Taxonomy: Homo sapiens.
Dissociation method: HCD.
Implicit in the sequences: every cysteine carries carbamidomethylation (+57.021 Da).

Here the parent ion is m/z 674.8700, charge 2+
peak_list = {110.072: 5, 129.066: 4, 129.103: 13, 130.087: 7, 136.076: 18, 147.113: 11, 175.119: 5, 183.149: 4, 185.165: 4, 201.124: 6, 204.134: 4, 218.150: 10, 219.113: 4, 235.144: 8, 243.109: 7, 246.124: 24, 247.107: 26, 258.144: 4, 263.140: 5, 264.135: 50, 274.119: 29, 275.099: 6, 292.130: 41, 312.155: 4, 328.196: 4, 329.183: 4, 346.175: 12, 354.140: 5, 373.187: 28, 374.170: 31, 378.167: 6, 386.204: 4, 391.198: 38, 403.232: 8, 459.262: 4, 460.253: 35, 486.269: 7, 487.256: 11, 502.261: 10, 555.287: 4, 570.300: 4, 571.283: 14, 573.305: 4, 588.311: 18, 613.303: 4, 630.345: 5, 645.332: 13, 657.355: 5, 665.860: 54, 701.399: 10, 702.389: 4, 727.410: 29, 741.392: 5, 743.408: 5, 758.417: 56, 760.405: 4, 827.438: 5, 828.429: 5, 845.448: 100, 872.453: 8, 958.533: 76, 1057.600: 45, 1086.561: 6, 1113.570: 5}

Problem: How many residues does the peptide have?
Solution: 13 residues in total.

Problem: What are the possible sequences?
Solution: QYVLSGLQGGQAK, 90%

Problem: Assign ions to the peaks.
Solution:
- y1-H2O+, 129.103
- y1-NH3+, 130.087
- Y immonium, 136.076
- y1+, 147.113
- y2-NH3+, 201.124
- y2+, 218.150
- int YV-CO, 235.144
- int QGG, 243.109
- int LSG, 258.144
- int YV, 263.140
- a2+, 264.135
- b2-H2O+, 274.119
- b2+, 292.130
- y3-H2O+, 328.196
- y3-NH3+, 329.183
- b3-H2O+, 373.187
- b3-NH3+, 374.170
- y4-NH3+, 386.204
- b3+, 391.198
- y4+, 403.232
- y5+, 460.253
- b4-H2O+, 486.269
- b4-NH3+, 487.256
- y6-NH3+, 571.283
- b5-H2O+, 573.305
- y6+, 588.311
- prec-H2O++, 665.860
- y7+, 701.399
- y8-NH3+, 741.392
- b7-H2O+, 743.408
- y8+, 758.417
- y9-H2O+, 827.438
- y9-NH3+, 828.429
- y9+, 845.448
- b8-NH3+, 872.453
- y10+, 958.533
- y11+, 1057.600
- b11-H2O+, 1113.570

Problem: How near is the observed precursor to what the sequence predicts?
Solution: Using the theoretical m/z of 674.8646, one obtains an error of +8.0 ppm.

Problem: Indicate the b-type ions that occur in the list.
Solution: b2 and b3.

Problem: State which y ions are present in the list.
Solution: y1, y2, y4, y5, y6, y7, y8, y9, y10 and y11.

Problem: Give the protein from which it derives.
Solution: SHC-transforming protein 4 (SHC4, Q6S5L8), residues 557 to 569.